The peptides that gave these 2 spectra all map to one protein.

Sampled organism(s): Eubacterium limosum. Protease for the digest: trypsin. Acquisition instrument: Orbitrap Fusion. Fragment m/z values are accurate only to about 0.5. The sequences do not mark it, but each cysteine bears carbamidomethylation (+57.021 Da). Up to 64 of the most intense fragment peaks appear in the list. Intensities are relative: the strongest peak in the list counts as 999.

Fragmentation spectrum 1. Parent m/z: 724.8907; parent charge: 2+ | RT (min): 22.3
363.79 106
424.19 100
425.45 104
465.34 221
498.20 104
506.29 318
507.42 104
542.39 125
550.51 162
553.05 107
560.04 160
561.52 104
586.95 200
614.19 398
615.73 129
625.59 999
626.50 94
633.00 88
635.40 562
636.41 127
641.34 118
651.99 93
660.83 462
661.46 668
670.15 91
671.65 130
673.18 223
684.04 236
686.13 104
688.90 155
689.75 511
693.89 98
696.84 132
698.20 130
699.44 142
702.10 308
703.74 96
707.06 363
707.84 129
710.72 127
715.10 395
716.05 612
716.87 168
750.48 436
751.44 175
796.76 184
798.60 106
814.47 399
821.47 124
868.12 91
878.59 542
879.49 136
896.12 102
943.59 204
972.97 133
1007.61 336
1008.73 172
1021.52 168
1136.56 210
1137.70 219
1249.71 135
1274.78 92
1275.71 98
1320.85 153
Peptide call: KAIEEKDEAFIR
Est. probability: 0.99
What each peak is: y4 = 506.29, y4 iso1 = 507.42, y10++ = 625.59, y5 = 635.40, y5 iso1 = 636.41, y11++ = 660.83, b6 = 699.44, prec-H2O++ = 716.05, y6 = 750.48, y6 iso1 = 751.44, b7 = 814.47, y7 = 878.59, y7 iso1 = 879.49, b8 = 943.59, y8 = 1007.61, y8 iso1 = 1008.73, y9 = 1136.56, y10 = 1249.71, b11 = 1274.78, y11 = 1320.85

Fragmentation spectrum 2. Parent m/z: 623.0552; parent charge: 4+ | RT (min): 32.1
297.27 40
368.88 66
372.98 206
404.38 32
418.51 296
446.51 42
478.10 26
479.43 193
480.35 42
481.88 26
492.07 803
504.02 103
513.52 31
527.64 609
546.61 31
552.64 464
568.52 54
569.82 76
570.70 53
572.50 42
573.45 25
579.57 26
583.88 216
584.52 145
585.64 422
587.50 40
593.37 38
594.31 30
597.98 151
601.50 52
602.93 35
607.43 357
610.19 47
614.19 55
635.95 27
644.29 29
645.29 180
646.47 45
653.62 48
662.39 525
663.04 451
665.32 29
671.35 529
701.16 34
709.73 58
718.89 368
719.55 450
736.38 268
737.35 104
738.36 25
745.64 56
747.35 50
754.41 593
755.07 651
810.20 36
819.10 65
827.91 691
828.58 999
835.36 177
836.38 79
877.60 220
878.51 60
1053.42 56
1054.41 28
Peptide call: IHIDPCVM(ox)ALSTENHSFLNFK
Est. probability: 0.99
What each peak is: b7++ = 418.51, b4 = 479.43, b4 iso1 = 480.35, b8++ = 492.07, y8++ = 504.02, b9++ = 527.64, y14+++ = 552.64, b10++ = 583.88, y15+++ = 585.64, y11++ = 662.39, y17+++ = 671.35, y12++ = 718.89, b6 = 736.38, b6 iso1 = 737.35, y13++ = 754.41, y14++ = 827.91, b7 = 835.36, b7 iso1 = 836.38, y15++ = 877.60, b9 = 1053.42, b9 iso1 = 1054.41

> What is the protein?
Methylcorrinoid:tetrahydrofolate methyltransferase (mtqA, P0DX08).

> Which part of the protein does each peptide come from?
KAIEEKDEAFIR (17-28), IHIDPCVMALSTENHSFLNFK (159-179).

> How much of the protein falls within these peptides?
They cover 33 of 271 residues (12%).